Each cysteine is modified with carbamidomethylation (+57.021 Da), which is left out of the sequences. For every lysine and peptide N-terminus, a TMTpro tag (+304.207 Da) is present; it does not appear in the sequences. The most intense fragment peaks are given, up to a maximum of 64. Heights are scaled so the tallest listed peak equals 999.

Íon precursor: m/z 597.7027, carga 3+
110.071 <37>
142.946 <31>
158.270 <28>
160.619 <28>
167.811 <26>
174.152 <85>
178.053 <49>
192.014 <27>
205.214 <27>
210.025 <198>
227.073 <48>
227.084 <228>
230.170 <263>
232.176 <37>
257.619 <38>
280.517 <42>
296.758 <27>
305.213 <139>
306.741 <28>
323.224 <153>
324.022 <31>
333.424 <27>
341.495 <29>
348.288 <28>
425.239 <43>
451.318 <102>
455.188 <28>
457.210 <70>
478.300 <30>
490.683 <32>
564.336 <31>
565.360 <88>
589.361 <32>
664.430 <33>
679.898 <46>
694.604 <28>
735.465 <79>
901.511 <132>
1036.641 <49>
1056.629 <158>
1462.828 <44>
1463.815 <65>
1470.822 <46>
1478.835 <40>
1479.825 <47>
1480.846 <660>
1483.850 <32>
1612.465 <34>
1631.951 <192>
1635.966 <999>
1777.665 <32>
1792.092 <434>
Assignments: 451.318 (y1 +K), 565.360 (y2 +N), 664.430 (y3 +V), 735.465 (y4 +A), 1056.629 (b4), 564.336 (b5^2+ +A), 305.213 (whole tag)
Candidates, best first:
1) GFKDAVNK [90%]
Elemental formula: C63[13C]21H138N14[15N]6O21; Calculated monoisotopic mass: 1790.0872 Da; Precursor mass error: -0.5 ppm; Explained intensity: 12%; Backbone bonds with an ion: 4 of 7; Neutral mass: 1790.086 Da; Order taken from the database: G1-D4

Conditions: Proteins were digested with trypsin. The mass spectrometer was Orbitrap Exploris 480. Fragments with a clear isotope pattern were recalculated as singly charged ions.